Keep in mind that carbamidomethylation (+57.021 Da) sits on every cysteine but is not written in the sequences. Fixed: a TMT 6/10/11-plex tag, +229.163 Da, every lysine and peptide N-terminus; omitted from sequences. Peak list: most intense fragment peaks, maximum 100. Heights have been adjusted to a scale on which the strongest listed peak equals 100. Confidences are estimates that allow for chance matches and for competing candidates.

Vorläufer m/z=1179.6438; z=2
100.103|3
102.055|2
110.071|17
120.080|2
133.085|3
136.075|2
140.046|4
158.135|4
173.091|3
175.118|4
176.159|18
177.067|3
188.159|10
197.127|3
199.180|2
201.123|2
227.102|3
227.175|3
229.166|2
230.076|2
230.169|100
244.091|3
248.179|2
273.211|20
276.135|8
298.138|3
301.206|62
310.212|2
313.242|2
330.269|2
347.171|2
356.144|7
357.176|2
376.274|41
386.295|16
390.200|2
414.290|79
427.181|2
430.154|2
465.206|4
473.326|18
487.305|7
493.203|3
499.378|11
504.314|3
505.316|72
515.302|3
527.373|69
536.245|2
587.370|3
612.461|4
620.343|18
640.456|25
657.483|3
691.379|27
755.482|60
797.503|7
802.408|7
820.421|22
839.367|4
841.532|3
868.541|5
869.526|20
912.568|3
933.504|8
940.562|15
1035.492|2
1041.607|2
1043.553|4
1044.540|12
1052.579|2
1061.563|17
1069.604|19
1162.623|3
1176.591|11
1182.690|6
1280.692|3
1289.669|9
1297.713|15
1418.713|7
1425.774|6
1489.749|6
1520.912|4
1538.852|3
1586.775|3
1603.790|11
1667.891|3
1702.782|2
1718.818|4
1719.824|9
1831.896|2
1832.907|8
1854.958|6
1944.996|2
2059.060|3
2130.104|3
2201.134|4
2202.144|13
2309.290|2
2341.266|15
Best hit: ALLLDNAELDQIEADEK
How sure: almost certain
Close rivals: none
Theoretical neutral mass: 2357.2732 Da; Error: -0.1 ppm; Intensity explained: 78%; Bond coverage: 16 of 16; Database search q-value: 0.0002; Source protein: Uncharacterized protein (NEMVEDRAFT_v1g199564, A7RN39); Position in protein: 1277-1293; Measured neutral mass: 2357.273 Da; Residues whose order the peaks leave open: none
Peak identities: imm E (102.055), LL-CO internal (199.180), LL internal (227.175), DN internal (230.076), intact tag (230.169), DQ internal (244.091), a1 (273.211), b1 (301.206), LDQ internal (357.176), y1 (376.274), a2 (386.295), b2 (414.290), DNAE internal (430.154), y2-H2O (487.305), a3 (499.378), y2 (505.316), b3 (527.373), a4 (612.461), y3 (620.343), b4 (640.456), y4 (691.379), b5 (755.482), y12++ (802.408), y5 (820.421), a6 (841.532), b6 (869.526), a7 (912.568), y6 (933.504), b7 (940.562), a8 (1041.607), y7-H2O (1043.553), y7-NH3 (1044.540), b8-NH3 (1052.579), y7 (1061.563), b8 (1069.604), y8 (1176.591), b9 (1182.690), b10-NH3 (1280.692), y9 (1289.669), b10 (1297.713), y10 (1418.713), b11 (1425.774), y11 (1489.749), b12 (1538.852), y12-NH3 (1586.775), y12 (1603.790), b13 (1667.891), y13 (1718.818), y14 (1831.896), y15 (1944.996)

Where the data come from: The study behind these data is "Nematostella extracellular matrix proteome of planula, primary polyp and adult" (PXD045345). Species: Nematostella vectensis. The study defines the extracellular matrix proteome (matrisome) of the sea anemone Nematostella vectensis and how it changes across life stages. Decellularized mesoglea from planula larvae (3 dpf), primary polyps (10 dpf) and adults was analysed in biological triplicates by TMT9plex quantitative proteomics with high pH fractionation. Sample details: material: decellularized mesoglea (extracellular matrix). Enzyme: trypsin. Measurements were performed with Q Exactive as the instrument.